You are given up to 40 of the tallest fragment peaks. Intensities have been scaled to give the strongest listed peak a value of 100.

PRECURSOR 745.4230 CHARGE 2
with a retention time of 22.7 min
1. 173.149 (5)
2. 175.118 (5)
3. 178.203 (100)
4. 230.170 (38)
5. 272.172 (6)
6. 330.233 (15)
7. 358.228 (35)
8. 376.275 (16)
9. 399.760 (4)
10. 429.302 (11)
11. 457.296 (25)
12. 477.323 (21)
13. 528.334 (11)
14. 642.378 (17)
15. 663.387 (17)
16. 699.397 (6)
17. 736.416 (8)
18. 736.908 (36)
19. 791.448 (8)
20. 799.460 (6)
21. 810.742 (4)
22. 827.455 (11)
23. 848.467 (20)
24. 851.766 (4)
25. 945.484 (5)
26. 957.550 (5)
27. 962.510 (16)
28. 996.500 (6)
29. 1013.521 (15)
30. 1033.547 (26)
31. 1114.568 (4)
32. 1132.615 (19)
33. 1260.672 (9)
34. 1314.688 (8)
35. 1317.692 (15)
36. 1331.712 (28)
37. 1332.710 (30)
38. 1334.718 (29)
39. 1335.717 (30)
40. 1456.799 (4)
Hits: {"(tmt)-QVANGQGETK(tmt)": 0.99}
Formula: C57[13C]8H110N16[15N]2O21; Calculated mass: 1488.8302 Da; Precursor mass error: +0.8 ppm; Explained intensity: 58%; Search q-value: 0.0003; Precursor neutral mass: 1488.831 Da; Order not fixed by the main ion series: G7-E8
Ions assigned: [(376.275, "y1 +K(tmt)"), (477.323, "y2 +T"), (663.387, "y4 +GE"), (791.448, "y5 +Q"), (848.467, "y6 +G"), (962.510, "y7 +N"), (1033.547, "y8 +A"), (1132.615, "y9 +V"), (358.228, "b1 +(tmt)-Q"), (457.296, "b2 +V"), (528.334, "b3 +A"), (642.378, "b4 +N"), (699.397, "b5 +G"), (827.455, "b6 +Q"), (1013.521, "b8 +GE"), (1114.568, "b9 +T"), (945.484, "y7-NH3"), (996.500, "b8-NH3"), (330.233, "a1"), (429.302, "a2"), (799.460, "a6"), (736.416, "p-H2O++"), (736.908, "p-NH3++"), (230.170, "tag ion")]

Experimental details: Species of origin: Mus musculus. Recorded for this sample: run type: fraction series; material: liver; genotype: Hlcs floxed; time: 24 h fasted; tmt mix: eGFP-injected control and iCre-injected Hlcs liver knockout; fraction: 16. The peptides come from proteins digested with trypsin. Instrument and fragmentation method: Orbitrap Fusion Lumos, HCD.